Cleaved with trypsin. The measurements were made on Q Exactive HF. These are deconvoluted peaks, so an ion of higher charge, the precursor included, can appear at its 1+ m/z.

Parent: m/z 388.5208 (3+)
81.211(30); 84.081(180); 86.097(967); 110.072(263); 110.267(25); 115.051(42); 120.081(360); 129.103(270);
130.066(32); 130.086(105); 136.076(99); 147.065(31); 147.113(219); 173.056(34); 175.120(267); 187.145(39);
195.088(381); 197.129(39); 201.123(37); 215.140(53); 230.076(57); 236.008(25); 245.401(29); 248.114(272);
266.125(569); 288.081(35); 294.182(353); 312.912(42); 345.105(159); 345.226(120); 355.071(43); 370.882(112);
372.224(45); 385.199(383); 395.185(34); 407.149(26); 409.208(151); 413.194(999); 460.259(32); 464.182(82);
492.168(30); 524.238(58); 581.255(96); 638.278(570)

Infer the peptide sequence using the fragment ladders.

Converting the precursor at m/z 388.5208 (3+) to neutral mass gives 1162.541 Da.

In the y series, reading runs from the C-terminus and begins at water plus a proton (19.018):
y1 147.113: +128.095 = K
y2 294.182: +147.069 = F
y3 409.208: +115.026 = D
y4 524.238: +115.030 = D
y5 581.255: +57.017 = G
y6 638.278: +57.023 = G
From the last y ion to the whole peptide (MH+): 525.27 = a stretch that the mass alone does not identify

b series, reading in from the N-terminus, initial value a proton (1.007):
b2 195.088: +194.081 = tentatively G + H, order unknown
b3 266.125: +71.037 = A
b4 413.194: +147.069 = F

Given the precursor mass, the b ion at 413.194 and the y ion at 638.278 break bonds that are 113.08 apart: L/I

What the steps support is <194.081>AFLGGDDFK; they leave the rest open. Each L may be isoleucine.

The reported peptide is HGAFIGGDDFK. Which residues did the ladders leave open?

194.081: HG, 194.080 by calculation
Total: 1162.541 Da calculated, 1162.541 Da from the precursor.

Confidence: high, 99%
Fragment annotation:
m/z 84.081: Imm-K-NH3
m/z 86.097: Imm-L/I
m/z 110.072: Imm-H
m/z 115.051: internal-GG
m/z 120.081: Imm-F
m/z 129.103: y1-H2O
m/z 130.086: y1-NH3
m/z 147.113: y1
m/z 173.056: internal-GD
m/z 195.088: b2
m/z 230.076: internal-GGD
m/z 248.114: b3-H2O
m/z 266.125: b3
m/z 288.081: internal-GDD
m/z 294.182: y2
m/z 345.105: internal-GGDD
m/z 385.199: a4
m/z 395.185: b4-H2O
m/z 409.208: y3
m/z 413.194: b4
m/z 524.238: y4
m/z 581.255: y5
m/z 638.278: y6